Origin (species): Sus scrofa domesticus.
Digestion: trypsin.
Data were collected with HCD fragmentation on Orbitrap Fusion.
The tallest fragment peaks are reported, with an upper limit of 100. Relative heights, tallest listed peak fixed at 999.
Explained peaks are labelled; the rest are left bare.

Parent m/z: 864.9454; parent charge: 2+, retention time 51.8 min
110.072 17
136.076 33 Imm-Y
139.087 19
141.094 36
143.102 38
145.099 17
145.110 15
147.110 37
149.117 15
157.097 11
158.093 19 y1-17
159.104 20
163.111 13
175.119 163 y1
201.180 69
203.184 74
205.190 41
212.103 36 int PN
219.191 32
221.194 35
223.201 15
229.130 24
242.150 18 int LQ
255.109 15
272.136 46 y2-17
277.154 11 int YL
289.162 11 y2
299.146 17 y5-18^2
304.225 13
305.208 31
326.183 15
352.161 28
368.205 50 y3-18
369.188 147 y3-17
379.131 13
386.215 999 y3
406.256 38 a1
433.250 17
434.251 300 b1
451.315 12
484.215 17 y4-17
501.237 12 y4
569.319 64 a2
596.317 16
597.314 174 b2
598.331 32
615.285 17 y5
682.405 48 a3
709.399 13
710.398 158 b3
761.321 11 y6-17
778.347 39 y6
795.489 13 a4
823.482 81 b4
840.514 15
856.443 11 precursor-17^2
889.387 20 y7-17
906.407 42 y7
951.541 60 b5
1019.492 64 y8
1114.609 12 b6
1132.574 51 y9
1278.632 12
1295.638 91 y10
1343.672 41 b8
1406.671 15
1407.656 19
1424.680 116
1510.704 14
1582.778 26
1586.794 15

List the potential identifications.
[iTRAQ8plex]-EYLLQYNDPNR - high, 99%

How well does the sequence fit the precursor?
The deviation from the calculated m/z of 864.9466 is -1.3 ppm.

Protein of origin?
NADH dehydrogenase [ubiquinone] 1 beta subcomplex subunit 4 (NDUFB4, A0A8D1I4J9), residues 46 to 56.

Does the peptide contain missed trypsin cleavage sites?
None were missed.